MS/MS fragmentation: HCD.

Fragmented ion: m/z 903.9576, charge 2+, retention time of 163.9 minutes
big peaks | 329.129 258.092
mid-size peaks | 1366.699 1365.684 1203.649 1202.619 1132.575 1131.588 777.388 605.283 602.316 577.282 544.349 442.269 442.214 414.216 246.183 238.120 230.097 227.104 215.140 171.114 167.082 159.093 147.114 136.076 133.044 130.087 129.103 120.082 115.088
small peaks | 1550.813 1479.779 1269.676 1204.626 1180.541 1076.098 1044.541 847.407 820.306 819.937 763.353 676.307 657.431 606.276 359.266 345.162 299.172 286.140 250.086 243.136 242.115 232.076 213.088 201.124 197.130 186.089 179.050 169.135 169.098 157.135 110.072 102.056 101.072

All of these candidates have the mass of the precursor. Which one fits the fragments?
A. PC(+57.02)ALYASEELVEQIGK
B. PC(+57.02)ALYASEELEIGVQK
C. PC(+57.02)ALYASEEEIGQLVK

C: PC(+57.02)ALYASEEEIGQLVK.

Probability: 0.99
Interpreted peaks: 101.072 is immonium Q, 102.056 is immonium E, 129.103 is y1-H2O, 130.087 is y1-NH3, 133.044 is immonium C(cam), 136.076 is immonium Y, 147.114 is y1, 171.114 is int. IG, 186.089 is int. GQ, 215.140 is int. EI-CO, 230.097 is a2, 232.076 is int. C(+57.02)A, 243.136 is int. EI, 246.183 is y2, 258.092 is b2, 299.172 is int. IGQ, 329.129 is b3, 345.162 is int. C(+57.02)AL, 359.266 is y3, 414.216 is a4, 442.214 is b4, 544.349 is y5, 577.282 is a5, 605.283 is b5, 657.431 is y6, 676.307 is b6, 763.353 is b7, 1044.541 is y9, 1131.588 is y10, 1202.619 is y11, 1365.684 is y12